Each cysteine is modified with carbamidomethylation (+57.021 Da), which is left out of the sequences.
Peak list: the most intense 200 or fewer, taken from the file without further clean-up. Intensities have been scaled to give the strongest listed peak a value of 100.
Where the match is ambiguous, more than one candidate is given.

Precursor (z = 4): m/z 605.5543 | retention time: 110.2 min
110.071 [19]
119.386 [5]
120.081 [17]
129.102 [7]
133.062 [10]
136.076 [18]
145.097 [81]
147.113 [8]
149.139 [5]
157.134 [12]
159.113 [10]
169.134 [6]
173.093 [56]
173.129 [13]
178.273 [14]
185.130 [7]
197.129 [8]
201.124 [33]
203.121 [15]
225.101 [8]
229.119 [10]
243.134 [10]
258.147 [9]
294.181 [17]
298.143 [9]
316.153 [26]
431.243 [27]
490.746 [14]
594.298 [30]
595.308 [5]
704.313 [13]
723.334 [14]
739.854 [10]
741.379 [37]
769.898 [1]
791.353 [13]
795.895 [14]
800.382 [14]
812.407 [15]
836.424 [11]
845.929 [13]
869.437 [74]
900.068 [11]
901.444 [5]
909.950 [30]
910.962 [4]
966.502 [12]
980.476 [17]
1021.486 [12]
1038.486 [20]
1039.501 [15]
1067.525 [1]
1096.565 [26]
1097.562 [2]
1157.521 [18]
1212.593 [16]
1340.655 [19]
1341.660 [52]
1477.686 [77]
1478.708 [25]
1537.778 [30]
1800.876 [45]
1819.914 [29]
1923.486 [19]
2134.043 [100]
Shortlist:
1. TALSDIEVIHEDVQGAFYHFK, 99%
Calculated mass: 2418.1856 Da
Error: +1.0 ppm
Intensity explained: 68%
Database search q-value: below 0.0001
Protein: Valine--tRNA ligase (valS, Q931Q1)
Measured neutral mass: 2418.188 Da
Order not fixed by the main ion series: T1-A2, S4-D5, E7-V8, E11-D12, V13-Q14
Peak assignments: 2134.043 y18, 145.097 a2, 1477.686 y12, 869.437 y7, 173.093 b2, 1800.876 y15-H2O, 741.379 y5, 201.124 internal LS, 909.950 y15++, 594.298 y4, 431.243 y3, 1096.565 y9, 316.153 internal LSD, 1340.655 y11, 110.071 immonium H, 136.076 immonium Y, 980.476 y8-NH3, 120.081 immonium F, 294.181 y2, 812.407 y6, 795.895 y13++, 490.746 y8-NH3++, 173.129 internal LS-CO, 157.134 internal AL-CO, 966.502 y16++, 836.424 y14-H2O++, 229.119 internal DI, 243.134 internal IE, 298.143 internal LSD-H2O, 147.113 y1, 185.130 internal AL, 129.102 y1-H2O, 901.444 y15-NH3++, 1097.562 y9 M+1, 1067.525 y18++

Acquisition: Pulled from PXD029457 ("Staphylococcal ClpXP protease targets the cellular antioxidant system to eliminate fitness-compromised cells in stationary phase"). The biological material was derived from Staphylococcus aureus. 100 µg protein reduced (DTT), alkylated (iodoacetamide), trypsin digested, C18 cleaned; 500 ng on 50 cm PepMap C18 nanoLC, 155 min gradient; Orbitrap Fusion Lumos DDA, HCD, MS1 120k, MS2 30k. Protease used: trypsin. Instrument used: Orbitrap Fusion Lumos.